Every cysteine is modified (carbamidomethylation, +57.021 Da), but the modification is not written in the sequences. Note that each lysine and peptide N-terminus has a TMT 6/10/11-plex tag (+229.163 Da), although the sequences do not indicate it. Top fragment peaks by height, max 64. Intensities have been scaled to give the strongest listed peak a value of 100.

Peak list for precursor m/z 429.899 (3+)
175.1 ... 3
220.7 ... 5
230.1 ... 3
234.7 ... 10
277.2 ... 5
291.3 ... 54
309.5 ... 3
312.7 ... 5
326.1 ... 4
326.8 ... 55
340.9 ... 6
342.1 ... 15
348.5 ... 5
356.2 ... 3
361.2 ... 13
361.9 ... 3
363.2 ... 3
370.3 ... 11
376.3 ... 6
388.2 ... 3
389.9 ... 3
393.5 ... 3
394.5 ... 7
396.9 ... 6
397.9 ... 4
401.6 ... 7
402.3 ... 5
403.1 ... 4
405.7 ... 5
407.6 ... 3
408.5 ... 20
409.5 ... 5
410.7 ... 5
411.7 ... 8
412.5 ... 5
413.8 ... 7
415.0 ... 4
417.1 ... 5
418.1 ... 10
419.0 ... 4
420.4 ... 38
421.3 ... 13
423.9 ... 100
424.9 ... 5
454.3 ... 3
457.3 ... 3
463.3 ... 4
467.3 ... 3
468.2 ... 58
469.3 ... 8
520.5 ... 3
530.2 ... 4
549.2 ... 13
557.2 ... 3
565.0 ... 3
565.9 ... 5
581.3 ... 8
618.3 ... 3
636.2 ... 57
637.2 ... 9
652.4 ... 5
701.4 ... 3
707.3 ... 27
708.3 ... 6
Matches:
- THLASEGTSR (confidence 99%)
Elemental formula: C50[13C]4H91N16[15N]O19
Theoretical neutral mass: 1286.6782 Da
Matched intensity: 62%
Bond coverage: 6 of 9
Protein: Alcohol dehydrogenase 6 (Adh6, Q5XI95)
Taxon: Rattus norvegicus
Residues whose order the peaks leave open: T1-H2, E6-G7, T8-S9
Peak labels:
175.1 ... 3 [y1]
220.7 ... 5 [?]
230.1 ... 3 [?]
234.7 ... 10 [b2++]
277.2 ... 5 [?]
291.3 ... 54 [b3++]
309.5 ... 3 [?]
312.7 ... 5 [?]
326.1 ... 4 [?]
326.8 ... 55 [b4++]
340.9 ... 6 [?]
342.1 ... 15 [?]
348.5 ... 5 [?]
356.2 ... 3 [?]
361.2 ... 13 [b5-H2O++]
361.9 ... 3 [?]
363.2 ... 3 [y3]
370.3 ... 11 [b5++]
376.3 ... 6 [?]
388.2 ... 3 [?]
389.9 ... 3 [?]
393.5 ... 3 [?]
394.5 ... 7 [?]
396.9 ... 6 [?]
397.9 ... 4 [?]
401.6 ... 7 [?]
402.3 ... 5 [?]
403.1 ... 4 [?]
405.7 ... 5 [?]
407.6 ... 3 [?]
408.5 ... 20 [?]
409.5 ... 5 [?]
410.7 ... 5 [y8++]
411.7 ... 8 [?]
412.5 ... 5 [?]
413.8 ... 7 [?]
415.0 ... 4 [?]
417.1 ... 5 [?]
418.1 ... 10 [?]
419.0 ... 4 [?]
420.4 ... 38 [?]
421.3 ... 13 [?]
423.9 ... 100 [precursor-H2O+++]
424.9 ... 5 [?]
454.3 ... 3 [?]
457.3 ... 3 [?]
463.3 ... 4 [?]
467.3 ... 3 [?]
468.2 ... 58 [b2]
469.3 ... 8 [b2 isotope]
520.5 ... 3 [?]
530.2 ... 4 [?]
549.2 ... 13 [y5]
557.2 ... 3 [?]
565.0 ... 3 [?]
565.9 ... 5 [?]
581.3 ... 8 [b3]
618.3 ... 3 [?]
636.2 ... 57 [y6]
637.2 ... 9 [y6 isotope]
652.4 ... 5 [b4]
701.4 ... 3 [?]
707.3 ... 27 [y7]
708.3 ... 6 [y7 isotope]

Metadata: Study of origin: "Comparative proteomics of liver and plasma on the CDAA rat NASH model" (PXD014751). In terms of species, the sample is from Rattus norvegicus. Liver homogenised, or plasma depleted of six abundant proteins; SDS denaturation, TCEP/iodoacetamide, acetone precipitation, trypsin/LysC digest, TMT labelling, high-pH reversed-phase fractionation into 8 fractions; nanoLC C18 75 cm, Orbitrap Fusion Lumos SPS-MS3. Sample details: strain: Han Wistar (RjHan:WI); time: 12 weeks on diet; diet: CDAA and CSAA animals mixed in one TMT plex. The enzyme used for digestion was trypsin. Instrument: Orbitrap Fusion Lumos; fragmentation: CID. Fragment masses are of low resolution, good to about 0.5 m/z.